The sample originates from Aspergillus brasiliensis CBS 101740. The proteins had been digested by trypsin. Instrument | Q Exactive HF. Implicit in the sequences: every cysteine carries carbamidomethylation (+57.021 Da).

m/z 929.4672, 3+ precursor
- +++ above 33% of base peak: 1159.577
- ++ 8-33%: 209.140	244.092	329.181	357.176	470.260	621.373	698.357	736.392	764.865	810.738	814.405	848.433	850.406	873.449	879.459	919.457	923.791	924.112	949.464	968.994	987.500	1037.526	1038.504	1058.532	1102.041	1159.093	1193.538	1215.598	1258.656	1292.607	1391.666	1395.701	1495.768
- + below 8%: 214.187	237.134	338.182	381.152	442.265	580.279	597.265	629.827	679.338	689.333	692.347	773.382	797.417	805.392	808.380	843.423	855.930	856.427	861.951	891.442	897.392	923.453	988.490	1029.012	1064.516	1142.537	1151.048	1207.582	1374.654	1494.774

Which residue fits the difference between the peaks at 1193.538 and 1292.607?
gap=99.069; residue=valine (V); residue mass=99.068

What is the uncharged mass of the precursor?
2785.380 Da. Working: subtract the proton mass 1.00728 from the m/z, then multiply by 3.

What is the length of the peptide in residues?
The peptide is 25 residues long.

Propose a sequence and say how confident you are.
GADLLNEHVDEVVHVTANHDALVYR
Confidence in the match: 0.99

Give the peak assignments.
- y2, 338.18
- y5, 621.37
- y6, 736.39
- y7, 873.45
- y8, 987.50
- y9, 1058.53
- y10, 1159.58
- y11, 1258.66
- y11²⁺, 629.83
- y12, 1395.70
- y12²⁺, 698.36
- y13, 1494.77
- y14²⁺, 797.42
- y15²⁺, 861.95
- y16²⁺, 919.46
- y17²⁺, 968.99
- y18²⁺, 1037.53
- y19²⁺, 1102.04
- y21²⁺, 1215.60
- y22³⁺, 848.43
- b3, 244.09
- b4, 357.18
- b5, 470.26
- b8, 850.41
- b9, 949.46
- b10, 1064.52
- b11, 1193.54
- b11²⁺, 597.27
- b12, 1292.61
- b13, 1391.67
- b14²⁺, 764.87
- b15²⁺, 814.41
- y7-NH3, 856.43
- y10-NH3, 1142.54
- y18-NH3²⁺, 1029.01
- b13-NH3, 1374.65
- b15-H2O²⁺, 805.39
- b16-H2O²⁺, 855.93
- b17-H2O²⁺, 891.44
- a4, 329.18
- a5, 442.27
- p-H2O³⁺, 923.45
- p-NH3³⁺, 923.79
- internal HV-CO, 209.14
- internal HV, 237.13
- internal NEH, 381.15
- y13 iso1, 1495.77